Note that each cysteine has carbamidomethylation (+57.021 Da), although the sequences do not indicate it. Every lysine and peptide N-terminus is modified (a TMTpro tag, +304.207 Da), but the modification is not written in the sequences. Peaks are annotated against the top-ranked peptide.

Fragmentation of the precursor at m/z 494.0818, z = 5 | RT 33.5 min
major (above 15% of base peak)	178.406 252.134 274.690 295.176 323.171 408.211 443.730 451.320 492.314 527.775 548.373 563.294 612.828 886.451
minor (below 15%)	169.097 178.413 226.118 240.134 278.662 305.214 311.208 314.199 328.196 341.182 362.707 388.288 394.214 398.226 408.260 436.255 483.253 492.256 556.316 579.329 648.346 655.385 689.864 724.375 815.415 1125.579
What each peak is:
| m/z | ion |
|---|---|
| 169.097 | internal AP |
| 226.118 | internal PGA |
| 240.134 | internal APA |
| 252.134 | internal PPG |
| 274.690 | y2++ |
| 278.662 | b3++ |
| 305.214 | whole tag |
| 323.171 | internal PPGA |
| 328.196 | b4++ |
| 408.211 | b5++ |
| 436.255 | internal PPGAI |
| 443.730 | b6++ |
| 451.320 | y1 |
| 483.253 | b7-H2O++ |
| 492.256 | b7++ |
| 492.314 | y7++ |
| 527.775 | b8++ |
| 548.373 | y2 |
| 556.316 | b3 |
| 563.294 | b9++ |
| 612.828 | b10++ |
| 648.346 | b11++ |
| 655.385 | b4 |
| 689.864 | b12-H2O++ |
| 815.415 | b5 |
| 886.451 | b6 |
| 1125.579 | b9 |
Ranking:
* HGGVCAPAAVATSPPGAIPK, probability 99%
Formula: C97[13C]14H182N26[15N]4O30S
Precursor error: +0.7 ppm
Share of listed intensity explained: 79%
Backbone bonds with an ion: 12 of 19
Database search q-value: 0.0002
Residues the ladder does not order: H1-G3, T12-S13, P14-I18

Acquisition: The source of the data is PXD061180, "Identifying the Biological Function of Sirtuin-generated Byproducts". The sample under study is from Homo sapiens. Sample details: strain: HCT116; material: cell lysate; extract: soluble fraction after 48-58 °C heat gradient; multiplexed treatments: water control, O-acetyl-ADP-ribose, ADP-ribose, nicotinamide, NAD, AMP (1 mM each). Peptides were produced with trypsin as the protease. The peptide ions were fragmented by HCD; the mass spectrometer was Orbitrap Fusion Lumos.